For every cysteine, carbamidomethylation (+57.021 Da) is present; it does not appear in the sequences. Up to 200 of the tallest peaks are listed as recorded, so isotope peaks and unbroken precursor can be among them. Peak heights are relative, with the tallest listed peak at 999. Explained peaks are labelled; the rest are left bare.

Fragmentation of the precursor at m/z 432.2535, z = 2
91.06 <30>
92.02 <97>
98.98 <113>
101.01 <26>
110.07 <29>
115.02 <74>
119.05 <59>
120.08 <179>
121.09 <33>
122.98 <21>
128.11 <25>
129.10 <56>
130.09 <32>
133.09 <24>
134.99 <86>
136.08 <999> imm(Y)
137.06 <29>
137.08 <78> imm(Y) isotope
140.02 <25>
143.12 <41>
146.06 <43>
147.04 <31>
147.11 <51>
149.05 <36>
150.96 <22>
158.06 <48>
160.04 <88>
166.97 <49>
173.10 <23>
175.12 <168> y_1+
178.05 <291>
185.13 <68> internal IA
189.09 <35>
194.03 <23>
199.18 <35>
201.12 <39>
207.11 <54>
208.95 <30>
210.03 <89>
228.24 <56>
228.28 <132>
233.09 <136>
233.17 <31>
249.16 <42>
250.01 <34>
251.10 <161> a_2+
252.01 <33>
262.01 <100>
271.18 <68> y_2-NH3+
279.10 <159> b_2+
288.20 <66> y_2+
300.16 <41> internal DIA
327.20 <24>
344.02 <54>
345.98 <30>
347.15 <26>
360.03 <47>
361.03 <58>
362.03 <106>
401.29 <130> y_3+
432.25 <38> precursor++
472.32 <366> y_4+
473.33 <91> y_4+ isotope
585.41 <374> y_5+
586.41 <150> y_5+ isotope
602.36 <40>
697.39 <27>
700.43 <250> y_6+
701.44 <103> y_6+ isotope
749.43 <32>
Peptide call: YDIALLR
Est. probability: 0.99
Mods: none
Calculated mass: 862.4913 Da
Matched intensity: 53%
Backbone bonds with an ion: 6 of 6
Neutral mass: 862.492 Da
Residues whose order the peaks leave open: none

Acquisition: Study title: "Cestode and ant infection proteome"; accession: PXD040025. Sampled organism(s): Temnothorax nylanderi. Peptides were produced with trypsin as the protease. Acquisition: HCD on Q Exactive HF.